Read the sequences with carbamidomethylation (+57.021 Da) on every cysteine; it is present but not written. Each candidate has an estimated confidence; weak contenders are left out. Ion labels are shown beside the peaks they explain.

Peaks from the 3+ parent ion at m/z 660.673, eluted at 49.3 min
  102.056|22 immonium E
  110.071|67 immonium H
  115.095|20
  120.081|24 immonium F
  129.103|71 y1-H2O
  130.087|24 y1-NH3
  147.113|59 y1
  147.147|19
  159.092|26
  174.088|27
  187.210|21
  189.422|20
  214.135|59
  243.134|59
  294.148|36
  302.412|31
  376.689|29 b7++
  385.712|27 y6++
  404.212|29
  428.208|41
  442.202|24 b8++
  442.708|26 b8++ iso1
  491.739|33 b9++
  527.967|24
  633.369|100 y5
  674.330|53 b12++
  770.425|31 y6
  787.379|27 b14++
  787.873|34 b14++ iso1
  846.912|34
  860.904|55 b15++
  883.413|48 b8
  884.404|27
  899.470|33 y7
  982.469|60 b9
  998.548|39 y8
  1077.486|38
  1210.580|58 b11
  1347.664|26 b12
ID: PEARPNSMVVEHPEFLK [firm]
Molecular formula: C88H138N24O26S; Calculated monoisotopic mass: 1978.9935 Da; Intensity explained: 65%; Bond coverage: 9 of 16; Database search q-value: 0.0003; From protein: Gelsolin (GSN, P06396); Specificity: one end was not made by the enzyme

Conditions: Sample from Homo sapiens. The sample: material: synovial fluid; clinical group: knee osteoarthritis. Protease for the digest: trypsin. Spectra were acquired by HCD fragmentation; the instrument was Q Exactive HF-X.